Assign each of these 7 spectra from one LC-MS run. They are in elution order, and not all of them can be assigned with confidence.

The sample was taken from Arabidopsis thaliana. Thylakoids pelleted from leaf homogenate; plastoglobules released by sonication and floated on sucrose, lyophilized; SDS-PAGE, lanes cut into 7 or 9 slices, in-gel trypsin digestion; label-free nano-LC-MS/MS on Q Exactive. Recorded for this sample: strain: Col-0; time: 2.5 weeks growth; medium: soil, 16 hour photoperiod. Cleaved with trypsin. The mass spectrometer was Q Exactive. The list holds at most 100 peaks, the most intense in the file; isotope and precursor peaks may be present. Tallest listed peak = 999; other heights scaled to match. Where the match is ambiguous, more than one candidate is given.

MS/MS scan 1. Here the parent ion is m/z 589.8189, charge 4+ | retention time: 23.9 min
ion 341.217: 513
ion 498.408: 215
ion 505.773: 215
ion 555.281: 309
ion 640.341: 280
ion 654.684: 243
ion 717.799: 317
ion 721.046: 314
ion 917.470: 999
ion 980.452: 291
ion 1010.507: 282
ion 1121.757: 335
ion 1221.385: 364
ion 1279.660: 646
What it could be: {"PVPTKPVTQEPTAPKEDEAPPK": "weak"}
Assigned peaks: 917.47 y17++ | 1279.66 y12 | 341.22 y3 | 555.28 PVTQE internal | 1010.51 y9 | 640.34 y12++ | 654.68 y18+++ | 505.77 y9++

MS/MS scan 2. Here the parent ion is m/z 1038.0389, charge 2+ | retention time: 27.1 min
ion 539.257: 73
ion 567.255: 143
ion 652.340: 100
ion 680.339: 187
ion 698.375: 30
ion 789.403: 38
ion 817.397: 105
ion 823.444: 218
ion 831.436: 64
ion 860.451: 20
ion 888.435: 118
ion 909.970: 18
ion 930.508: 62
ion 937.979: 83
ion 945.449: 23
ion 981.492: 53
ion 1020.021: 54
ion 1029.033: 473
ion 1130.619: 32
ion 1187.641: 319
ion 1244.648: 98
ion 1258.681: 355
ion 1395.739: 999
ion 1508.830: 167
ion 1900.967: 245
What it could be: {"LSGGDHIHAGTVVGK[+57.0215]LEGDR": "weak", "LSGGDHIHAGTVVGKLE[+57.0215]GDR": "very weak"}
Positional isomers that this scan does not fully resolve.
Assigned peaks for the leading candidate: 1395.74 y13 | 1029.03 p-H2O++ | 1258.68 y12 | 1187.64 y11 | 1900.97 b19 | 823.44 y15++ | 680.34 b7 | 1508.83 y14 | 567.26 b6 | 888.44 b9 | 817.40 b8 | 652.34 a7 | 1244.65 b13 | 937.98 y18++ | 539.26 a6 | 831.44 y7 | 930.51 y8 | 981.49 y19++ | 789.40 a8 | 1130.62 y10 | 698.38 y13++ | 945.45 b10

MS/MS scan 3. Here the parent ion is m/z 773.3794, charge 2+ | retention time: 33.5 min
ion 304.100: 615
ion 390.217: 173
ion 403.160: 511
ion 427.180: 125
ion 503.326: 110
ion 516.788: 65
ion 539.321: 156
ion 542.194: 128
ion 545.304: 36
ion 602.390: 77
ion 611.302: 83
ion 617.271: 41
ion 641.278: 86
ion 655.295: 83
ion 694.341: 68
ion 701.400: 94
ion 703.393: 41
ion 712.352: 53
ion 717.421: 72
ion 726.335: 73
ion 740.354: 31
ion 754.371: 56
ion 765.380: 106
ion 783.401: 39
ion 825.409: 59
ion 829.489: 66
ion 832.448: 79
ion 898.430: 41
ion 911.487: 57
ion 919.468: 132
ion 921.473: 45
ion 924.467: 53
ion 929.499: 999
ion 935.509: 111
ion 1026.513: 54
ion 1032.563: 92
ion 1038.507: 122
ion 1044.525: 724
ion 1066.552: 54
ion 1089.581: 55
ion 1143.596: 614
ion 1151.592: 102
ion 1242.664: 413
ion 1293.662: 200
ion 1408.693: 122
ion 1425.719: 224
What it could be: {"C[+57.0215]E[+14.0157]VVDPDDVIATAK": "strong"}
Calculated mass: 1544.7392 Da; Precursor mass error: +3.2 ppm
Assigned peaks: 929.50 y9 | 1044.53 y10 | 304.10 b2 | 1143.60 y11 | 1242.66 y12 | 503.33 y5 | 832.45 y8 | 602.39 y6 | 717.42 y7 | 911.49 y9-H2O | 1026.51 y10-H2O | 617.27 b5

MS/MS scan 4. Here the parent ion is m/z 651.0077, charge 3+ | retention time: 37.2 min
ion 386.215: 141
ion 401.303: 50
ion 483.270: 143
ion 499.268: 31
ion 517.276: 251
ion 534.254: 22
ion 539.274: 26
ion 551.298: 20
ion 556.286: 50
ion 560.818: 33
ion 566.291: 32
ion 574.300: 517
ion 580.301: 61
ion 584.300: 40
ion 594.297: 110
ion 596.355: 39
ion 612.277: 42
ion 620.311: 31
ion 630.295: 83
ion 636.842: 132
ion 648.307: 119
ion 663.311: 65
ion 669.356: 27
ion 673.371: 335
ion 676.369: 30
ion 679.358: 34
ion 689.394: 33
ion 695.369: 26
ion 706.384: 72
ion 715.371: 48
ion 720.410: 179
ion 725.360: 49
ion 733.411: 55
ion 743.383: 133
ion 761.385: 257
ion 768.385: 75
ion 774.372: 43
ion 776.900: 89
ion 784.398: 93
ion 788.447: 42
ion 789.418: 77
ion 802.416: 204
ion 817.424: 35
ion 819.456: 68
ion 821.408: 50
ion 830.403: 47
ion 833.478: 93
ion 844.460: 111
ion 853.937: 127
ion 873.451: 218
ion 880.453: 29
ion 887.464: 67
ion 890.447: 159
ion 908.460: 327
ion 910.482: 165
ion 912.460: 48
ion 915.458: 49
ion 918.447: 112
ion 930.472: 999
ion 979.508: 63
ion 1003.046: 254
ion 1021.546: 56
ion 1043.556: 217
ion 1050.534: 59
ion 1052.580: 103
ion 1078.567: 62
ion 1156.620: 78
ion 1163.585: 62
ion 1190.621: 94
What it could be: {"EKGM[+15.9949]SVIFIGAEVGPWSK": "very strong"}
Calculated mass: 1949.9921 Da; Precursor mass error: +4.7 ppm
Assigned peaks: 930.47 y9 | 574.30 y5 | 673.37 y6 | 908.46 b8 | 761.39 b7 | 517.28 y4 | 873.45 y8 | 1043.56 y10 | 802.42 y7 | 890.45 b8-H2O | 743.38 b7-H2O | 648.31 b6 | 844.46 b8-CH4SO | 1190.62 y11 | 784.40 y7-H2O | 630.30 b6-H2O | 1078.57 b10 | 1021.55 b9 | 556.29 y5-H2O | 912.46 y9-H2O | 566.29 b11-H2O++ | 499.27 y4-H2O | 620.31 a6

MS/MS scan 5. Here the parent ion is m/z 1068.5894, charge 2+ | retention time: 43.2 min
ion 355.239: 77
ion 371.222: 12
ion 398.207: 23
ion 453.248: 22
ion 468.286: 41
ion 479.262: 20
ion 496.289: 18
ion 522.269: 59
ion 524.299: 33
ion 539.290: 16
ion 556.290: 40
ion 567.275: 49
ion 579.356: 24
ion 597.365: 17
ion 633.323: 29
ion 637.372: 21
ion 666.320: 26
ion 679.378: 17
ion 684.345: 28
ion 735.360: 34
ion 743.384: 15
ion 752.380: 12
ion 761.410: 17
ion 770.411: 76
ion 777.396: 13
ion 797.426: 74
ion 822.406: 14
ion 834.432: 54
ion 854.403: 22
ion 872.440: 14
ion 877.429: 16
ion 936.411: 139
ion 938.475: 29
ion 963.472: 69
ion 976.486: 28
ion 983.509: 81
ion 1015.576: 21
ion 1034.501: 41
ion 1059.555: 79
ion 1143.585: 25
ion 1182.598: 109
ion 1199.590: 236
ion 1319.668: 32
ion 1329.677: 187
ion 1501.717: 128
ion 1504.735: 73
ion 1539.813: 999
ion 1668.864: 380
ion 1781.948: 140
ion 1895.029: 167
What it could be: {"QILIEPIFAQWIQSAH[+57.0215]GK": "weak", "QILIEPIFAQWIQSAHGK[+57.0215]": "very weak"}
Positional isomers that this scan does not fully resolve.
Assigned peaks for the leading candidate: 1539.81 y13 | 1668.86 y14 | 1329.68 y11 | 1895.03 y16 | 1781.95 y15 | 1182.60 y10 | 983.51 y8 | 355.24 b3 | 770.41 y13++ | 797.43 y7 | 556.29 y5 | 684.35 y6 | 579.36 b5-H2O | 761.41 y13-H2O++ | 597.37 b5

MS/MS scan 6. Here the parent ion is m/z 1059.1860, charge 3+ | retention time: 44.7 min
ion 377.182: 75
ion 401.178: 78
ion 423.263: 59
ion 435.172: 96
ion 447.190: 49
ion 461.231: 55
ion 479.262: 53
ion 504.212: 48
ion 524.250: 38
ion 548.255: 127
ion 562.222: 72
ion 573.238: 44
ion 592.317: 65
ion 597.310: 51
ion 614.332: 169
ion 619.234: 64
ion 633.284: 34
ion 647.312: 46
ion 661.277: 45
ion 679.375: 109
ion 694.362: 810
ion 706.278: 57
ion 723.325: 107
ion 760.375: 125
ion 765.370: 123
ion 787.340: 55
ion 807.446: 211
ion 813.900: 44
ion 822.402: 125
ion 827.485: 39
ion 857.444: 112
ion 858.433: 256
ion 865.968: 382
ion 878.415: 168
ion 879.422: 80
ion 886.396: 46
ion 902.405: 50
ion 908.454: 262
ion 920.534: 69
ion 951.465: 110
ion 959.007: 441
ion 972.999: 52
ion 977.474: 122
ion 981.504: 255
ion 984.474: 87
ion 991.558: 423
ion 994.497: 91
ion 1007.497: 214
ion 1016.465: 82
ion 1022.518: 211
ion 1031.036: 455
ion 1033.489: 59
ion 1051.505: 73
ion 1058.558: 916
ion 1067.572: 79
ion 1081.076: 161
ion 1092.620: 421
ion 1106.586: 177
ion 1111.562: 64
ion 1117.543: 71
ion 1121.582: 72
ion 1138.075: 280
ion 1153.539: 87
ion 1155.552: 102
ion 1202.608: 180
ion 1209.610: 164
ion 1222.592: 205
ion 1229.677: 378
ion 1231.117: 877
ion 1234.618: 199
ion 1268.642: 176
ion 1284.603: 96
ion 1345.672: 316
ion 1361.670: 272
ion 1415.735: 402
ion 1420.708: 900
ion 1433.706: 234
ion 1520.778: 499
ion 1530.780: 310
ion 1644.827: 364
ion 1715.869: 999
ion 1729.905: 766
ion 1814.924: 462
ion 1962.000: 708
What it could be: {"YFSGPYGEDVVFVANDWHTALLPC[+71.0371]YLK": "strong"}
Calculated mass: 3174.5161 Da; Precursor mass error: +6.3 ppm
Assigned peaks: 1715.87 y14 | 1231.12 y21++ | 694.36 y5 | 1962.00 y16 | 1814.92 y15 | 1031.04 y17++ | 991.56 y8 | 1092.62 y9 | 1229.68 y10 | 1644.83 y13 | 1530.78 y12 | 1138.08 y19++ | 858.43 y14++ | 981.50 y16++ | 1022.52 y17-NH3++ | 807.45 y6 | 1222.59 y21-NH3++ | 1202.61 y20++ | 548.26 LPC[+71.0371]Y internal | 435.17 PC[+71.0371]Y internal | 920.53 y7 | 423.26 y3 | 973.00 y16-NH3++ | 597.31 y4 | 447.19 PYGE internal | 813.90 y13-H2O++

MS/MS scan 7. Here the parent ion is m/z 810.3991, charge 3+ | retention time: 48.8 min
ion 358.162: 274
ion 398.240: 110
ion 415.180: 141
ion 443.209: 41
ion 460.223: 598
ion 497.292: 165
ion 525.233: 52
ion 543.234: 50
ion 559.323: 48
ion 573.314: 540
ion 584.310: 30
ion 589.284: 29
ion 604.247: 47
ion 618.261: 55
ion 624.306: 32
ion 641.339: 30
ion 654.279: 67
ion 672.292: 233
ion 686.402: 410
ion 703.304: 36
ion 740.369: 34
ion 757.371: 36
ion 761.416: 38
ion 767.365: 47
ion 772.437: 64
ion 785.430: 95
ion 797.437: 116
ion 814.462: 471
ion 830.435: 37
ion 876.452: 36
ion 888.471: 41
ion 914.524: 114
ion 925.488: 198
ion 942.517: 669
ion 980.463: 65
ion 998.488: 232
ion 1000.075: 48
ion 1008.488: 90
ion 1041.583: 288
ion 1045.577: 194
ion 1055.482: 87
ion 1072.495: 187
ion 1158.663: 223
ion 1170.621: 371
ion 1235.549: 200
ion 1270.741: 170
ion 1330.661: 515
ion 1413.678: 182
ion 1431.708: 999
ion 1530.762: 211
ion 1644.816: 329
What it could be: {"DT[+27.9949]LGQEINVTC[+57.0215]EVQQLLGNNR": "weak", "[+27.9949]-DTLGQEINVTC[+57.0215]EVQQLLGNNR": "very weak"}
Positional isomers that this scan does not fully resolve.
Assigned peaks for the leading candidate: 1431.71 y12 | 942.52 y8 | 460.22 y4 | 573.31 y5 | 1330.66 y11 | 814.46 y7 | 686.40 y6 | 1170.62 y10 | 1644.82 y14 | 1041.58 y9 | 358.16 b3 | 672.29 b6 | 998.49 b9 | 1530.76 y13 | 925.49 y8-NH3 | 1413.68 y12-H2O | 415.18 b4 | 797.44 y7-NH3 | 398.24 LLGN internal | 654.28 b6-H2O | 980.46 b9-H2O | 525.23 b5-H2O | 543.23 b5 | 767.37 b7-H2O | 443.21 y4-NH3 | 757.37 y13-NH3++